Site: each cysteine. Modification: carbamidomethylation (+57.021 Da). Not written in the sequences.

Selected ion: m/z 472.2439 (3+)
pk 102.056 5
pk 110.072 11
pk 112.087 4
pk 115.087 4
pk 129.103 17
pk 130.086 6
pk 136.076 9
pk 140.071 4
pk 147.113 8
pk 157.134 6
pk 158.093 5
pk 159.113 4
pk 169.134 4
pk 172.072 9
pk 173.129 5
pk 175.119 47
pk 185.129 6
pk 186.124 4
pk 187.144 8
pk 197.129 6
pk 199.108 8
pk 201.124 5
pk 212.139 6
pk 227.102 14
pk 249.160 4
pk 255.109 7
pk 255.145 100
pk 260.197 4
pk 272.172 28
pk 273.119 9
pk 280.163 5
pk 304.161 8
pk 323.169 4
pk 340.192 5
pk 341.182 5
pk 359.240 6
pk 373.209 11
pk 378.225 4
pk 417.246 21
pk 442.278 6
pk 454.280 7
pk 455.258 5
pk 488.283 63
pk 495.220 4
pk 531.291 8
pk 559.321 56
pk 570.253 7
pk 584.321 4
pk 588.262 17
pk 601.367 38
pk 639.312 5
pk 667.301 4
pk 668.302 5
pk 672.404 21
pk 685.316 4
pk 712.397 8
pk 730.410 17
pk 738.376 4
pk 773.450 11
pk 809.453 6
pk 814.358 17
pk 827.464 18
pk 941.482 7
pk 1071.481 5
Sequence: GKDESAPELALER 0.98
Calculated monoisotopic mass: 1413.7100 Da | Mass error: -0.1 ppm | Bonds covered: 8 of 12 | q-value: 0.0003 | Neutral mass: 1413.710 Da | Order not fixed by the main ion series: G1-K2, D3-A6
Ions assigned: 175.119 [y1], 304.161 [y2], 417.246 [y3], 488.283 [y4], 601.367 [y5], 730.410 [y6], 827.464 [y7], 186.124 [b2], 588.262 [b6], 685.316 [b7], 814.358 [b8], 158.093 [y1-NH3], 712.397 [y6-H2O], 809.453 [y7-H2O], 570.253 [b6-H2O], 667.301 [b7-H2O], 102.056 [immonium E], 112.087 [immonium R-NH3]

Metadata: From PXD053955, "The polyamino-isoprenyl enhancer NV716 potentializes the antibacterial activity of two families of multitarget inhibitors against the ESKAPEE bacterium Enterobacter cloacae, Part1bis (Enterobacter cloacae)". Derived from Enterobacter cloacae. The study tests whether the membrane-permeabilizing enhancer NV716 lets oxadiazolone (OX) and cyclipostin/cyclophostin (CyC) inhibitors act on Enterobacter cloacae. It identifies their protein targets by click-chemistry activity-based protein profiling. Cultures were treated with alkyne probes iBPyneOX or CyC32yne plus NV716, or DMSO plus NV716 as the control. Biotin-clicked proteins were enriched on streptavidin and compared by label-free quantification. The sample: strain: ATCC 23355; material: cell lysate; extract: streptavidin enrichment of click-labelled proteins. Digestion was done with trypsin. Spectrometer: Q Exactive Plus. Fragment peaks have been charge-reduced to 1+ wherever their charge could be determined.